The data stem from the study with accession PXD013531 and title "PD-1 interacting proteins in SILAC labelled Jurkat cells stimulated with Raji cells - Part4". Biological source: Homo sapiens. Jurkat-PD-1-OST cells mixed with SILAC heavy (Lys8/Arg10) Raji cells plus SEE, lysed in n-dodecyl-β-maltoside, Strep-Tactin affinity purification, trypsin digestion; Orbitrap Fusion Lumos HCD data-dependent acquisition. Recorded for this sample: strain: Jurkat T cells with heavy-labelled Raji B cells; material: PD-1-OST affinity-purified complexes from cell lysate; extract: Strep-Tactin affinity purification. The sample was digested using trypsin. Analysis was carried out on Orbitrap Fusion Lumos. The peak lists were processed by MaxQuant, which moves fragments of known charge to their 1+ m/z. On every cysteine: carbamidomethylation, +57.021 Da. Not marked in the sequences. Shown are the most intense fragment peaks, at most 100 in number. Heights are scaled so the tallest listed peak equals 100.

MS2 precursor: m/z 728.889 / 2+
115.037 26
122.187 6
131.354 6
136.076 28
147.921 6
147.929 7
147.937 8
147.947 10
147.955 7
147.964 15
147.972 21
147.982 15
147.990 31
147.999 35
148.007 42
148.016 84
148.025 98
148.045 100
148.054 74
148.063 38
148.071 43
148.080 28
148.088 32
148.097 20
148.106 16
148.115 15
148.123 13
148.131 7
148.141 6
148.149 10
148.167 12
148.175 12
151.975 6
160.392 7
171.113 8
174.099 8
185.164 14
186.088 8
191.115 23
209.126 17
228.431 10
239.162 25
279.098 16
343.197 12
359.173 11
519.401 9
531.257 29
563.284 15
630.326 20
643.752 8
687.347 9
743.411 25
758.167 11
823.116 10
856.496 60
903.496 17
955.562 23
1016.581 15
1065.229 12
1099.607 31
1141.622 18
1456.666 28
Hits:
- SDIGEVILVGGMTR[Label:13C(6)15N(4)]	good
Calculated monoisotopic mass: 1455.7631 Da
Explained intensity: 13%
Bond coverage: 6 of 13
Species: Homo sapiens
Order not fixed by the main ion series: S1-I3, G4-E5, G10-R14
Ion assignments:
- y_5, 531.26
- y_6, 630.33
- y_7, 743.41
- y_8, 856.50
- y_9, 955.56
- y_11, 1141.62